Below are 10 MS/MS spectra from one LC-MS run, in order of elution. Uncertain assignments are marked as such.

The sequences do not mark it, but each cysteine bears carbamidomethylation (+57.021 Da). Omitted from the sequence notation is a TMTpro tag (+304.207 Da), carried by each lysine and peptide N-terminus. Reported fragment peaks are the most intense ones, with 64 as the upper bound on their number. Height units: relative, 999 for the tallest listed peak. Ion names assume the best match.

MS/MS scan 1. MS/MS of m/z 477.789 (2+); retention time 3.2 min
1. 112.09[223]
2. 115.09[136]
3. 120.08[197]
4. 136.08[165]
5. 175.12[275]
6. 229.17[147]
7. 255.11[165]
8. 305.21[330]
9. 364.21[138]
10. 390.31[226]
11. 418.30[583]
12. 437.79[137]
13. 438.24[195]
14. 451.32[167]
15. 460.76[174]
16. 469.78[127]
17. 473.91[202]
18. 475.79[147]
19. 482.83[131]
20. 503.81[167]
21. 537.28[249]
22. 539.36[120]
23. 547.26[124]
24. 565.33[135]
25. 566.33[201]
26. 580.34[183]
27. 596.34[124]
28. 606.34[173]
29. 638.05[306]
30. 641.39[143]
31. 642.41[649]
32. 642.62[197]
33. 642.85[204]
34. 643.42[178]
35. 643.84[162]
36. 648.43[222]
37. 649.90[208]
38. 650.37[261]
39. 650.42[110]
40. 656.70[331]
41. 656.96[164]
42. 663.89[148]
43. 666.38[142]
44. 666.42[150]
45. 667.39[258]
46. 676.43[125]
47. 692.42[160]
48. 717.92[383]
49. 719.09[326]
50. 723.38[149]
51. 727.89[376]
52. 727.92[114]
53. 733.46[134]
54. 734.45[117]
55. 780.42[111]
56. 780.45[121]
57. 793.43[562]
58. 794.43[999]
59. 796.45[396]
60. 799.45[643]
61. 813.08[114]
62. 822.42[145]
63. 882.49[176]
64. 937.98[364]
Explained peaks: nothing assigned
Proposed peptide: unassigned

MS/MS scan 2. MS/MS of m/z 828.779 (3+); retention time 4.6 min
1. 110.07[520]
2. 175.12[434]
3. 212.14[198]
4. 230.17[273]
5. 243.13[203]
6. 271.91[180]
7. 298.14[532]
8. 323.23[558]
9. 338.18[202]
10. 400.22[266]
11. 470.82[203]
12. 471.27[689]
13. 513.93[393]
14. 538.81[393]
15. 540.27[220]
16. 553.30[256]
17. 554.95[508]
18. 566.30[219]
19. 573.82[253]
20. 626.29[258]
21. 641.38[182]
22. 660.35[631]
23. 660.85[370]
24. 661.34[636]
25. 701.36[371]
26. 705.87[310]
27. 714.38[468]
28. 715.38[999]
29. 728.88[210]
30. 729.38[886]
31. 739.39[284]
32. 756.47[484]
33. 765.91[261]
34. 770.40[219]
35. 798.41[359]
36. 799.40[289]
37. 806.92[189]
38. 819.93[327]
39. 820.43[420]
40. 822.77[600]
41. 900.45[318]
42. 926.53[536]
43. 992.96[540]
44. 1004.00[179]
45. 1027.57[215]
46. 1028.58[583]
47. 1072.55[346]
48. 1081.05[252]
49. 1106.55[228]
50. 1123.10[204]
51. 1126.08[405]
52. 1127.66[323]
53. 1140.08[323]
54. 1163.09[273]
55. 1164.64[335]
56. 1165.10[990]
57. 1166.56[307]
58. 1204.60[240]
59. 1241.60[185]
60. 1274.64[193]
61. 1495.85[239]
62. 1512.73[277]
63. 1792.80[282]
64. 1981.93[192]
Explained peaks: nothing assigned
Proposed peptide: unassigned

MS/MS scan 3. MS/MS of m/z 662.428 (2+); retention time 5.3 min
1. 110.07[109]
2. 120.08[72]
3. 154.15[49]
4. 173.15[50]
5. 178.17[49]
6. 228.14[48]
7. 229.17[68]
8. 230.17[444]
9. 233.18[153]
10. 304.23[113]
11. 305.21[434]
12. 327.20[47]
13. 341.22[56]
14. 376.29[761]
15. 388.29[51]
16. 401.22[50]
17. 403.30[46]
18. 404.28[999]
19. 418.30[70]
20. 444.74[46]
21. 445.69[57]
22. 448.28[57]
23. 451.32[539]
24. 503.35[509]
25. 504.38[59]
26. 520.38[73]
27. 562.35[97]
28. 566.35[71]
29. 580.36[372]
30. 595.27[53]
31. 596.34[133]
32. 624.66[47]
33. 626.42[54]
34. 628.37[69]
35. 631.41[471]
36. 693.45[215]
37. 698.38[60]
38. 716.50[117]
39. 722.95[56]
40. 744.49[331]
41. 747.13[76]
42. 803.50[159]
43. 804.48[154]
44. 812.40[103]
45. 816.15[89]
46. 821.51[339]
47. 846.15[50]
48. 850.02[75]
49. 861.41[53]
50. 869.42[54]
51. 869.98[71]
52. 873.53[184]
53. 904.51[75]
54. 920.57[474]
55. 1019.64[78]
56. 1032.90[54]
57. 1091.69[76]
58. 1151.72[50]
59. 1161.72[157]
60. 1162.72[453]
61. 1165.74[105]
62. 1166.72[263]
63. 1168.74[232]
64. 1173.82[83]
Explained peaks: nothing assigned
Proposed peptide: unassigned

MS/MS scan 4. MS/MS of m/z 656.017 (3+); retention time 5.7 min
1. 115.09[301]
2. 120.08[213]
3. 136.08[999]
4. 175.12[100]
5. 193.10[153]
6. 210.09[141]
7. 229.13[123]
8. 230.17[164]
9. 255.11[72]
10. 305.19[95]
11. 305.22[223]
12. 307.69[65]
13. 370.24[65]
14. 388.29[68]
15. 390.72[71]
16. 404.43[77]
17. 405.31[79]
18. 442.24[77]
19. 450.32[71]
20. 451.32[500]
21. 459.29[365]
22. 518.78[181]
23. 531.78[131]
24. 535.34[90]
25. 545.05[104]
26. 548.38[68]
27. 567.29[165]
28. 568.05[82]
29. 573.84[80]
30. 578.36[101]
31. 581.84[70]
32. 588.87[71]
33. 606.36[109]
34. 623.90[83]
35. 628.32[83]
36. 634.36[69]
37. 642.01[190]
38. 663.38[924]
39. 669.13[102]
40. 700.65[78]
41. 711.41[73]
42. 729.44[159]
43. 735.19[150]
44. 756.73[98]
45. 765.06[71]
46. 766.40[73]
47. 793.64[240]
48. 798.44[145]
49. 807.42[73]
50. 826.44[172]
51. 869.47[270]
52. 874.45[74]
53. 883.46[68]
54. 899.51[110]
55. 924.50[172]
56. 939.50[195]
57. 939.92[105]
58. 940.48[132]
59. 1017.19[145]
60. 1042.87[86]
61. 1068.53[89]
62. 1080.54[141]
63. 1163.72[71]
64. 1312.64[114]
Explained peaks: nothing assigned
Proposed peptide: unassigned

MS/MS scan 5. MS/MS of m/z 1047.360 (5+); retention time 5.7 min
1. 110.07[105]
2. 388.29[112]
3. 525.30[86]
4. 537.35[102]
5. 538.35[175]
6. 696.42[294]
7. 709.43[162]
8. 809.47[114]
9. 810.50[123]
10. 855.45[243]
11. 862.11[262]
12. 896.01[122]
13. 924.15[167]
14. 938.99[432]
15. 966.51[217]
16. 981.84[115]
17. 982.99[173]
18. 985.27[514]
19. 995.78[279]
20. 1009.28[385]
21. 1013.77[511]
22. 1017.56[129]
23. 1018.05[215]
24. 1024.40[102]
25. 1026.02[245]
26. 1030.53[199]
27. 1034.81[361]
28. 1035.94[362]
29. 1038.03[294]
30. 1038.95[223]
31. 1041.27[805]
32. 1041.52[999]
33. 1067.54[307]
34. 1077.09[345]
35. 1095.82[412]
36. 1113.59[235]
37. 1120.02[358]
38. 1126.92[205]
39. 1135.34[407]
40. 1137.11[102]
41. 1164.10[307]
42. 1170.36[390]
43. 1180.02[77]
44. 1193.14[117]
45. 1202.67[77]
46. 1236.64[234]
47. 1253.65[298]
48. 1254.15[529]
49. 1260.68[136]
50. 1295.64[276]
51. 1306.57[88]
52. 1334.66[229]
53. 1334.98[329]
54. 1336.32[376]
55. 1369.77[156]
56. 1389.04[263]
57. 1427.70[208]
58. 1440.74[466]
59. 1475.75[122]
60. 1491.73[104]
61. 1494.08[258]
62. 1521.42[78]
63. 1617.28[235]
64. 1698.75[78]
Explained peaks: nothing assigned
Proposed peptide: unknown

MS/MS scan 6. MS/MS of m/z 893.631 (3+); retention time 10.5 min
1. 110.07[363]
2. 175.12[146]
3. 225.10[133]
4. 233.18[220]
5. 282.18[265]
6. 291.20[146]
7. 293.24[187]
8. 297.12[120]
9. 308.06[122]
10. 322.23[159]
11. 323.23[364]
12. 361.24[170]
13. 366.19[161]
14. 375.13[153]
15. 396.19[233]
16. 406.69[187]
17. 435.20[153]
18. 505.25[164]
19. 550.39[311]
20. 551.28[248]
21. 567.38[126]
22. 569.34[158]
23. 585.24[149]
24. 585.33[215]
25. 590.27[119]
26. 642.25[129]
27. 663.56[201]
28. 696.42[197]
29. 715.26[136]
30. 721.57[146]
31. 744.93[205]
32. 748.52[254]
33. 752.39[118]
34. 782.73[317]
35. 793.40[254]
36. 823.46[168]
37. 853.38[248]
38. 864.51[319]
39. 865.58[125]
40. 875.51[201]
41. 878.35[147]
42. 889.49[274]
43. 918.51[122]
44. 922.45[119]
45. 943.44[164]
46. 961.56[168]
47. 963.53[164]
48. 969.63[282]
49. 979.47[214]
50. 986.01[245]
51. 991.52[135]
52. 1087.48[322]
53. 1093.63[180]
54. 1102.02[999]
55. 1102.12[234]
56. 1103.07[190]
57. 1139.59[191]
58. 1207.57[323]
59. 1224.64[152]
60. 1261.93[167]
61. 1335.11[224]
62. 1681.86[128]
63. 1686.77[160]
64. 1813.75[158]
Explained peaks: nothing assigned
Proposed peptide: unassigned

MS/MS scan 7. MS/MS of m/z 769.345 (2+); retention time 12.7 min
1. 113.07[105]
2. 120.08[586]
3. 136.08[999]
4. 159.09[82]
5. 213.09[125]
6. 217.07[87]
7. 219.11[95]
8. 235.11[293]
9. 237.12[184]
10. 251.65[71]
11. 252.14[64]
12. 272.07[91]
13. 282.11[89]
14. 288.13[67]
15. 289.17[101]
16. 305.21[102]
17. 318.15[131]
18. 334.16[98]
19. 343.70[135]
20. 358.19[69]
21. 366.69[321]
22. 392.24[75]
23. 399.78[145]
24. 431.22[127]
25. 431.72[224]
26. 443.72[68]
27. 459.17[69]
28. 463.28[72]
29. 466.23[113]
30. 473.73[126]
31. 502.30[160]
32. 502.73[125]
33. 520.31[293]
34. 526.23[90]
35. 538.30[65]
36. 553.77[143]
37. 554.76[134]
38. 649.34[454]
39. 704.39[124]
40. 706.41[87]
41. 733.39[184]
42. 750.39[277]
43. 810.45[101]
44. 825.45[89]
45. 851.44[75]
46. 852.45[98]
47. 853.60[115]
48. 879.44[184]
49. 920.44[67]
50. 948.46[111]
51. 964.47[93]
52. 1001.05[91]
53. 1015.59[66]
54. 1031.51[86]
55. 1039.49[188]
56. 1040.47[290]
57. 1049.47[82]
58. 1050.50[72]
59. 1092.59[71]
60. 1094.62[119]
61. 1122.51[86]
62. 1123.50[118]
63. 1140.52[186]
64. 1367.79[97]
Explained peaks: nothing assigned
Proposed peptide: none found

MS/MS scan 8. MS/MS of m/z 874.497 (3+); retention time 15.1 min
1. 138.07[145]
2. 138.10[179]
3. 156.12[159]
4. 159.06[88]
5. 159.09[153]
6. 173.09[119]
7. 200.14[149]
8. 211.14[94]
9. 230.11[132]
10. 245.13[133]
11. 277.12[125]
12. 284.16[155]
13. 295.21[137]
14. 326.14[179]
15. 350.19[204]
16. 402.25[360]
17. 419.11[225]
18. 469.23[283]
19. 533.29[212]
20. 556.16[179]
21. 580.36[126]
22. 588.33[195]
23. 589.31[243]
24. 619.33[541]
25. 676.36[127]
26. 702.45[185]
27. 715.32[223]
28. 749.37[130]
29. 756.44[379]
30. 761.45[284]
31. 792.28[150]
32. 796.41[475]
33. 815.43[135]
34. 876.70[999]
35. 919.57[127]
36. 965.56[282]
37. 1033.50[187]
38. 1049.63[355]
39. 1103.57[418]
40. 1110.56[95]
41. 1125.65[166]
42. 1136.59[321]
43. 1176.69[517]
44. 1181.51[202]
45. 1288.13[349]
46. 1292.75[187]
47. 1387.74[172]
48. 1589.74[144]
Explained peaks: nothing assigned
Proposed peptide: no peptide assigned

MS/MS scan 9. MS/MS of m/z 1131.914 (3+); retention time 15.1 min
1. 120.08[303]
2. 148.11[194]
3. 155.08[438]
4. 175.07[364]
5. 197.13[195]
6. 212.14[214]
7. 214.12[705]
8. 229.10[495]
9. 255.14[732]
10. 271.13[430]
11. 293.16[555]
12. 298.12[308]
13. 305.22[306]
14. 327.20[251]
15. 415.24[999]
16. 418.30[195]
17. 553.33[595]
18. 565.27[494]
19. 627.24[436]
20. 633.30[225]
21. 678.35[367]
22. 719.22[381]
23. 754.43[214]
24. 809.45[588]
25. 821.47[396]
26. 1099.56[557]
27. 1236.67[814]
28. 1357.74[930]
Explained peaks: nothing assigned
Proposed peptide: unidentified

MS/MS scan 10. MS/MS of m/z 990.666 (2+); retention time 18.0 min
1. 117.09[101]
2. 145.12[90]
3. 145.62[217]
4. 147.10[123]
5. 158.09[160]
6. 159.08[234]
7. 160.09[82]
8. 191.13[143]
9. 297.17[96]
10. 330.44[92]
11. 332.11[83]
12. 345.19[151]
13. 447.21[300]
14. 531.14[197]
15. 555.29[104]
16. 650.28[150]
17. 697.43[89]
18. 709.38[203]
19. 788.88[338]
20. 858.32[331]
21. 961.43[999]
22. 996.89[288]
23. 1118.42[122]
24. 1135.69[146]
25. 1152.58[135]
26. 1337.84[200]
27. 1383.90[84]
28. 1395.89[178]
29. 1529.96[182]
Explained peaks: nothing assigned
Proposed peptide: no reliable match

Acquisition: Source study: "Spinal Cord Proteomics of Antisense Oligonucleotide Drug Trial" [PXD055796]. The sample originates from Homo sapiens. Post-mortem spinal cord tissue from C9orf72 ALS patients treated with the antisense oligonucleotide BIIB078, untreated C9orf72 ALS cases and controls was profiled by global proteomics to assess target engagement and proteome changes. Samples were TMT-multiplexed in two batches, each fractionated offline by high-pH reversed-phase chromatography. Recorded for this sample: run type: fraction series; material: spinal cord tissue; extract: high-pH reversed-phase peptide fraction; fraction: 05. enzyme=trypsin. MS instrument: Orbitrap Astral | fragmentation: HCD.